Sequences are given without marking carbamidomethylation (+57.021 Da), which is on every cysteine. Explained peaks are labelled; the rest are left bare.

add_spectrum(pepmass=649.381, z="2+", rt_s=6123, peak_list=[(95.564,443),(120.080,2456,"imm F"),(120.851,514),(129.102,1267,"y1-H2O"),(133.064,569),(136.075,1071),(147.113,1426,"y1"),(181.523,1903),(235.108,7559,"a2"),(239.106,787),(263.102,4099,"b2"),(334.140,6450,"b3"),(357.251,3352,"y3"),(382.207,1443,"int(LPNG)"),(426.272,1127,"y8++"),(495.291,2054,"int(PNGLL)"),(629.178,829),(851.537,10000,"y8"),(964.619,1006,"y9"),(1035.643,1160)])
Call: DFALPNGLLPLK
Chance of being right: 90%
Molecular formula: C62H100N14O16 | Source protein: Uncharacterized protein (KIW84_030667, A0A9D4XT07) | Taxon: Pisum sativum | Neutral mass: 1296.747 Da | Order not fixed by the main ion series: D1-F2, P5-L9, P10-L11

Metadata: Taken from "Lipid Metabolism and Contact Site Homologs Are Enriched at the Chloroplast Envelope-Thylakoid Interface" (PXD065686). The sample originates from Lathyrus oleraceus. Protein digestion was performed with trypsin. The spectra were recorded on Orbitrap Eclipse.